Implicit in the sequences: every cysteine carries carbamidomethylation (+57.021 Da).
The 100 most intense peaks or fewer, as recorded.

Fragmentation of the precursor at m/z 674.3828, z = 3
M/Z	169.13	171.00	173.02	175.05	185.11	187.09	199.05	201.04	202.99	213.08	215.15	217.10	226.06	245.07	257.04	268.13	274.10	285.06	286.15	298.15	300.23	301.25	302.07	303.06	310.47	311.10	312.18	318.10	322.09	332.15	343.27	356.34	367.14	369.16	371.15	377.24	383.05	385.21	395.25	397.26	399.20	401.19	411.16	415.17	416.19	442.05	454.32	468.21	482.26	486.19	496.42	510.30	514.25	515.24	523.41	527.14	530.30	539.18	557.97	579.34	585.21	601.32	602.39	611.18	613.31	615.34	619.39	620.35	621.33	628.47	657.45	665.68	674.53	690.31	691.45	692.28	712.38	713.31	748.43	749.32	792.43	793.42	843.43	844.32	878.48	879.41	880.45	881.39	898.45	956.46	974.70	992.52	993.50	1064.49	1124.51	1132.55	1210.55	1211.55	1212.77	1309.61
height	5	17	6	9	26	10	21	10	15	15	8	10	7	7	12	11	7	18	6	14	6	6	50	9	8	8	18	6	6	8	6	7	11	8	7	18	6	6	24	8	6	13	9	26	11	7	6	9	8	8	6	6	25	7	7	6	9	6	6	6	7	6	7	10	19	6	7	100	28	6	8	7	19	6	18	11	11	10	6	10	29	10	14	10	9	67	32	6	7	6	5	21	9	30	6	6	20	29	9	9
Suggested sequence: SDVLVVVVSMLSTAPQPIR[+10.0083], probability 0.99
Cleavages seen: 17 of 18
Species: Homo sapiens
Peaks accounted for: 620.35 y5, 879.41 y8, 302.07 b3, 880.45 y8+i, 792.43 y7, 621.33 y5+i, 185.11 y1, 415.17 b4, 514.25 b5, 395.25 y3, 992.52 y9, 1210.55 y11, 613.31 b6, 691.45 y6, 377.24 y3-18, 202.99 b2, 298.15 y2, 712.38 b7, 1309.61 y12, 175.05 a2, 993.50 y9+i, 898.45 b9, 602.39 y5-18, 523.41 y4, 274.10 a3, 615.34 b12(2+)

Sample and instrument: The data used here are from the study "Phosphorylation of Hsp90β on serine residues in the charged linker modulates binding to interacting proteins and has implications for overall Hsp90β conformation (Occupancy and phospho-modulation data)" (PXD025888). Species sampled: Homo sapiens. The mass spectrometer was Orbitrap Fusion. Fragment tolerance: 0.5 m/z.